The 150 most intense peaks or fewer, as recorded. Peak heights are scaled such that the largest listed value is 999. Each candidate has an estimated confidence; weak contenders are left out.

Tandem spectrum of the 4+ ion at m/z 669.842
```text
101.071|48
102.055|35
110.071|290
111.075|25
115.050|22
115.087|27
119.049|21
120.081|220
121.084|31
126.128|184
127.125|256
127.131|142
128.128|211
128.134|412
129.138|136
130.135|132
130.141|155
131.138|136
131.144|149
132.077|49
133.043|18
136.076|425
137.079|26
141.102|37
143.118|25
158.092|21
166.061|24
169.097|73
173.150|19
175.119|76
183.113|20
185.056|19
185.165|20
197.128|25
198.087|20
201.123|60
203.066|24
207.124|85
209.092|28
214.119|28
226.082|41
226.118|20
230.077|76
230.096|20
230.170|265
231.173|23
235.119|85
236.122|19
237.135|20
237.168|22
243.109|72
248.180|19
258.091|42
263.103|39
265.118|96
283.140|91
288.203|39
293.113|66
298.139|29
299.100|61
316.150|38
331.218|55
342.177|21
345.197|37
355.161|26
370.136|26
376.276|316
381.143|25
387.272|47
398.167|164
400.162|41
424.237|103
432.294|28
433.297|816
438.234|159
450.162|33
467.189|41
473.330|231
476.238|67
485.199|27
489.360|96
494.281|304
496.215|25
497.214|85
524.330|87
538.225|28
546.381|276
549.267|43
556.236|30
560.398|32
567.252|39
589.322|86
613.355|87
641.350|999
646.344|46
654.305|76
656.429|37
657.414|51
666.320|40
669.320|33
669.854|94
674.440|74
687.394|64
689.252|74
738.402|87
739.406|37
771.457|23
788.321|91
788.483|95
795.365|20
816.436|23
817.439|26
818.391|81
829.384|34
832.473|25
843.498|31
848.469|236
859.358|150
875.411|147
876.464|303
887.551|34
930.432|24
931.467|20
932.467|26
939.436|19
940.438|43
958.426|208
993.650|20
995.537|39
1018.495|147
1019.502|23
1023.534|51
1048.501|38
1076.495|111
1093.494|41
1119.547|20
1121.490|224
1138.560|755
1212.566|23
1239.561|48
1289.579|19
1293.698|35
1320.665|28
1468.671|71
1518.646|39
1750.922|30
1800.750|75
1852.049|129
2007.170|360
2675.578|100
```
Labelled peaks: y1 (376.276), y2 (433.297), y3 (546.381), y4 (674.440), y5 (788.483), y6 (887.551), b2 (293.113), b6 (689.252), b7 (788.321), b8 (859.358), b9 (958.426), b10 (1121.490), b12 (1289.579), b14 (1518.646), y4-18 (656.429), y4-17 (657.414), y5-17 (771.457), a2 (265.118), a9 (930.432), a10 (1093.494), int PAN (283.140), int VNQ (342.177), int PAND (398.167), int PANDS (485.199), int PANDSA (556.236), imm Q (101.071), imm E (102.055), imm H (110.071), imm Y (136.076), cleaved tag (230.170), reporter (126.128), reporter (127.125), reporter (127.131), reporter (128.128), reporter (128.134), reporter (129.138), reporter (130.135), reporter (130.141), reporter (131.138), reporter (131.144), imm H isotope (111.075), imm Y isotope (137.079), cleaved tag isotope (231.173)
Leading candidate: YESGDHVAVYPANDSALVNQLGK[TMT6plex] - 99%
Mods: a TMT 6/10/11-plex tag on K23; Intensity explained: 43%; Bond coverage: 14 of 22; From protein: NADPH--cytochrome P450 reductase (POR, P16435); Location: 314-336; Taxon: Homo sapiens; Order taken from the database: Y1-E2, S3-H6, P11-A12, N13-D14, S15-L17

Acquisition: The sample comes from Homo sapiens. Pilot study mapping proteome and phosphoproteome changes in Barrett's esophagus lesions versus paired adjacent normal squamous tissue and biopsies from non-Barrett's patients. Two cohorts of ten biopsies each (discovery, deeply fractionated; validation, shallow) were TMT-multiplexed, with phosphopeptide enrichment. Sample conditions: material: esophageal biopsy; multiplexed: Barrett's esophagus, paired adjacent normal and non-Barrett's control biopsies. Protease for the digest: trypsin. The instrument used was Q Exactive HF-X. The peak lists were processed by MaxQuant, which moves fragments of known charge to their 1+ m/z.